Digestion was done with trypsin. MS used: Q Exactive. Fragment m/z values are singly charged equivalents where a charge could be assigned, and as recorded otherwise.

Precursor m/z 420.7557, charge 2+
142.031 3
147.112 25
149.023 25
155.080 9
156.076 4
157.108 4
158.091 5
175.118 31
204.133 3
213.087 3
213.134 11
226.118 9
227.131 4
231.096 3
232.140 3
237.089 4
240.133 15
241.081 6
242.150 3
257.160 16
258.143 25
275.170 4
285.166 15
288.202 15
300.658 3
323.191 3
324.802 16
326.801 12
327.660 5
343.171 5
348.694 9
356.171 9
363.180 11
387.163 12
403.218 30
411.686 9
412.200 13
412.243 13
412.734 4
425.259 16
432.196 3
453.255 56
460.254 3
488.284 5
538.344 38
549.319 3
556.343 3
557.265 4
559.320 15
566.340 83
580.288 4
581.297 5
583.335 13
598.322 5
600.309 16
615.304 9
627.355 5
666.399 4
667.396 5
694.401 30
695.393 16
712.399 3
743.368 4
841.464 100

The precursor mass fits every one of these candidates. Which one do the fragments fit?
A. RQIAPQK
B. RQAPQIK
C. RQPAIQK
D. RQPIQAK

Option C: RQPAIQK. Matched b and y ion counts: 6 for A, 6 for B, 8 for C and 4 for D.

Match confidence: 0.95
Explained peaks:
  147.112 y1
  227.131 b4^2
  257.160 y2-H2O
  258.143 y2-NH3
  275.170 y2
  285.166 b2
  412.243 precursor-NH3^2
  425.259 a4
  453.255 b4
  538.344 a5
  556.343 y5
  566.340 b5
  666.399 a6
  694.401 b6